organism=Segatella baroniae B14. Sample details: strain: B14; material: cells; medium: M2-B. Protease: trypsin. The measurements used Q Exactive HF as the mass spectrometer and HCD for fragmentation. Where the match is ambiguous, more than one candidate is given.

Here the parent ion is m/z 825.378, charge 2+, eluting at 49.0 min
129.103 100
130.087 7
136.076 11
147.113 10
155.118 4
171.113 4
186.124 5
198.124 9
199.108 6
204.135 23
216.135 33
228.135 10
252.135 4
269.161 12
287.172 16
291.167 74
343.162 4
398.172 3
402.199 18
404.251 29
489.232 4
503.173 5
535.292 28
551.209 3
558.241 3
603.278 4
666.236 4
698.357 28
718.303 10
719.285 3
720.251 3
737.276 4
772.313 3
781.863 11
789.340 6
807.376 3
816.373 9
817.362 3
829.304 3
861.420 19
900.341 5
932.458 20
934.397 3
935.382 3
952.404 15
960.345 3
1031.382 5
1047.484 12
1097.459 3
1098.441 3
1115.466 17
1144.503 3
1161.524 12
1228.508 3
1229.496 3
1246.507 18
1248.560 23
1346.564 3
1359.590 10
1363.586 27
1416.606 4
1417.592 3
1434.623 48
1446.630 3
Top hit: SKADSNDAYYMISGK
How sure: 0.99
Modifications: none
Molecular formula: C70H108N18O26S
Theoretical neutral mass: 1648.7403 Da
Share of listed intensity explained: 91%
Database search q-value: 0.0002
Neutral mass: 1648.741 Da
Residues the ladder does not order: none
Identified fragments:
129.103 y1-H2O
291.167 y3
1434.623 y13
216.135 b2
404.251 y4
535.292 y5
698.357 y6
1363.586 y12
204.135 y2
1248.560 y11
932.458 y8
861.420 y7
402.199 b4
1246.507 b11
1115.466 b10
287.172 b3
952.404 b9
1047.484 y9
1161.524 y10
269.161 b3-H2O
136.076 imm. Y
781.863 y14++
718.303 b7
147.113 y1
1359.590 b12
816.373 p-H2O++
198.124 b2-H2O
130.087 y1-NH3
789.340 b8
199.108 b2-NH3
186.124 y2-H2O
489.232 b5
1416.606 y13-H2O
603.278 b6
1446.630 b13
935.382 b9-NH3
1417.592 y13-NH3
1097.459 b10-H2O
1228.508 b11-H2O
398.172 AYY internal
1098.441 b10-NH3
934.397 b9-H2O
558.241 b10++
1346.564 y12-NH3
772.313 b8-NH3
1144.503 y10-NH3